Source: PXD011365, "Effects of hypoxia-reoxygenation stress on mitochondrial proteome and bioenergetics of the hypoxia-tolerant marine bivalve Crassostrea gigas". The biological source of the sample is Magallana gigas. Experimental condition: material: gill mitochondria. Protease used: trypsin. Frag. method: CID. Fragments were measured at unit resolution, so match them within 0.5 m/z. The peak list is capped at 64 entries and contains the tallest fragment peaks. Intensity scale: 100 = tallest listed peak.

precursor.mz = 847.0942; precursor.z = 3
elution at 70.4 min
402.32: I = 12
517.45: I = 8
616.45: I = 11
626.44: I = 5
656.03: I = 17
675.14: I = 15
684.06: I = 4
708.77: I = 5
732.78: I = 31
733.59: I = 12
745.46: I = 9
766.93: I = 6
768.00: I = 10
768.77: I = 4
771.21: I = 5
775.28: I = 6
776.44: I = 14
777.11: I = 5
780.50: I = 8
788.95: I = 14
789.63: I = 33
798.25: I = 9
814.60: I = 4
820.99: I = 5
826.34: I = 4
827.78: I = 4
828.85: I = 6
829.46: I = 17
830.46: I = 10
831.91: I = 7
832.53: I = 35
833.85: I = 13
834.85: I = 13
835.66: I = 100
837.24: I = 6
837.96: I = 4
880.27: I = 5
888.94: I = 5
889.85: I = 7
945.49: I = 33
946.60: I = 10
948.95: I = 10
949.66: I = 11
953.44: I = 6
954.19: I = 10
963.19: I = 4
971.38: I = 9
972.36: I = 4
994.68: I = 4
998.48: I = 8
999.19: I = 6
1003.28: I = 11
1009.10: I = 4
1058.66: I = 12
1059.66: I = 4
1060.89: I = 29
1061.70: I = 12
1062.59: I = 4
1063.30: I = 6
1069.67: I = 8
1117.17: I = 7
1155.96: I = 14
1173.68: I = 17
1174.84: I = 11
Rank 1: QTGEKVTEDQLHDILSEVDLNR
Assignment confidence: 99%
Other contenders: none
Modified residues: none | Precursor error: +1.8 ppm | Bonds covered: 14 of 21 | Residues the ladder does not order: Q1-T2, G3-K5, T7-E8, Q10-L11, L20-R22
Labelled peaks: 402.32 [y_3] | 517.45 [y_4] | 616.45 [y_5] | 626.44 [b_6-17] | 656.03 [y_11(2+)] | 675.14 [b_12-18(2+) or b_18(3+)] | 684.06 [b_12(2+)] | 745.46 [y_6] | 776.44 [y_13(2+)] | 788.95 [b_14-18(2+)] | 798.25 [b_14(2+)] | 832.53 [y_7] | 833.85 [y_14(2+)] | 945.49 [y_8] | 946.60 [y_8 iso1] | 948.95 [y_16(2+)] | 998.48 [y_17(2+)] | 1003.28 [b_18-18(2+)] | 1058.66 [y_9] | 1059.66 [y_9 iso1] | 1069.67 [b_19(2+)] | 1155.96 [y_20(2+)] | 1173.68 [y_10] | 1174.84 [y_10 iso1]